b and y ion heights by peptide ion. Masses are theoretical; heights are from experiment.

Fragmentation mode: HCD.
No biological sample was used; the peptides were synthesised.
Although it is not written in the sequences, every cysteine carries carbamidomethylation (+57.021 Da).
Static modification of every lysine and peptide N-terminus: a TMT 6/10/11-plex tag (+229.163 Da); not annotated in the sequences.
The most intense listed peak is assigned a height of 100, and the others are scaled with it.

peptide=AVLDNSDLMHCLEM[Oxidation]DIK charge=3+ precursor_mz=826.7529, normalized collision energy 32
301.207(16) b1;
376.276(68) y1;
400.276(22) b2;
489.360(65) y2;
513.360(16) b3;
577.293(5) y7^2;
604.387(35) y3;
628.387(49) b4;
645.823(54) y8^2;
663.340(62) b10^2;
711.343(8) y9^2;
742.430(11) b5;
743.355(65) b11^2;
751.422(30) y4;
767.885(19) y10^2;
799.897(32) b12^2;
829.462(5) b6;
864.418(54) b13^2;
880.465(38) y5;
925.936(8) y13^2;
937.936(8) b14^2;
944.489(100) b7;
993.549(35) y6;
995.450(27) b15^2;
1039.992(3) y15^2;
1051.992(8) b16^2;
1057.573(65) b8;
1153.579(46) y7;
1188.613(100) b9;
1290.638(14) y8;
1325.672(8) b10

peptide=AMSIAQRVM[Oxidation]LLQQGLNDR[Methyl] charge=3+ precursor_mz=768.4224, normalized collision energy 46
189.135(100) y1;
301.207(37) b1;
304.162(5) y2;
418.204(5) y3;
432.248(24) b2;
494.284(13) b7^2;
519.280(56) b3;
531.289(4) y4;
543.818(4) b8^2;
588.310(13) y5;
617.336(3) b9^2;
632.364(48) b4;
703.401(34) b5;
716.369(9) y6;
831.460(17) b6;
844.427(6) y7;
957.511(6) y8;
1070.595(11) y9

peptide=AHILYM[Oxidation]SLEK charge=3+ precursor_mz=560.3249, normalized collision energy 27
219.637(2) b2^2;
276.179(23) b3^2;
301.207(2) b1;
309.705(3) y3^2;
332.721(47) b4^2;
376.276(46) y1;
414.252(59) b5^2;
426.739(13) y5^2;
438.266(29) b2;
487.770(80) b6^2;
505.318(100) y2;
508.270(19) y6^2;
531.286(40) b7^2;
551.350(37) b3;
564.812(7) y7^2;
587.828(5) b8^2;
618.402(29) y3;
621.354(2) y8^2;
652.350(7) b9^2;
664.434(45) b4;
705.434(65) y4;
827.498(12) b5;
852.470(12) y5;
974.533(2) b6;
1015.533(6) y6

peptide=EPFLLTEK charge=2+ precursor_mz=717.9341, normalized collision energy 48
359.213(100) b1;
376.276(40) y1;
456.266(20) b2;
505.318(14) y2;
603.334(25) b3;
606.366(20) y3;
716.418(11) b4;
719.450(10) y4;
829.502(3) b5;
832.534(4) y5;
979.603(1) y6;
1076.655(2) y7

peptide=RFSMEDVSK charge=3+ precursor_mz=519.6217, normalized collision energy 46
193.639(24) b1^2;
232.158(1) y2^2;
267.173(11) b2^2;
281.692(1) y3^2;
310.690(15) b3^2;
376.210(6) b4^2;
376.276(41) y1;
386.271(15) b1;
440.731(18) b5^2;
463.308(100) y2;
498.245(65) b6^2;
533.340(3) b2;
547.779(2) b7^2;
562.376(26) y3;
620.372(8) b3;
677.403(12) y4;
751.412(5) b4;
806.446(4) y5;
880.455(9) b5;
937.486(2) y6;
995.482(27) b6;
1181.582(1) b8

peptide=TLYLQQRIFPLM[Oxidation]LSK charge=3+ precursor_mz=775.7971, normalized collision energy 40
331.218(73) b1;
376.276(73) y1;
444.302(65) b2;
463.308(69) y2;
467.286(3) y6^2;
540.820(1) y7^2;
566.837(63) b7^2;
576.392(48) y3;
607.365(100) b3;
623.379(21) b8^2;
675.412(7) y9^2;
696.914(30) b9^2;
720.449(77) b4;
723.427(10) y4;
739.442(3) y10^2;
745.440(15) b10^2;
801.982(22) b11^2;
803.471(2) y11^2;
836.511(3) y5;
848.508(59) b5;
860.013(3) y12^2;
875.500(4) b12^2;
933.564(10) y6;
941.545(3) y13^2;
975.558(12) b14^2;
976.567(24) b6;
1080.632(3) y7;
1132.668(9) b7;
1245.752(7) b8;
1392.820(13) b9;
1602.957(3) b11;
1950.108(13) b14

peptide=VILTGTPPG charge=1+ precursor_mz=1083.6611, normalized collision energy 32
173.092(9) y2;
270.145(42) y3;
329.239(42) b1;
442.323(57) b2;
555.407(48) b3;
656.454(35) b4;
713.476(55) b5;
814.524(100) b6

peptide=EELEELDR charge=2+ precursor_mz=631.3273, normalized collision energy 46
175.119(100) y1;
290.146(7) y2;
359.213(23) b1;
403.230(16) y3;
488.255(53) b2;
532.273(10) y4;
601.339(34) b3;
661.315(4) y5;
730.382(37) b4;
774.399(8) y6;
859.425(17) b5;
903.442(5) y7

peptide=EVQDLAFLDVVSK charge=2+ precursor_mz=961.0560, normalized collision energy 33
359.213(60) b1;
376.276(47) y1;
458.281(34) b2;
463.308(61) y2;
562.376(16) y3;
586.340(34) b3;
661.445(55) y4;
701.367(100) b4;
776.472(15) y5;
814.451(56) b5;
885.488(45) b6;
889.556(17) y6;
1032.556(38) b7;
1036.624(20) y7;
1107.661(29) y8;
1220.745(20) y9;
1260.667(48) b9;
1463.831(14) y11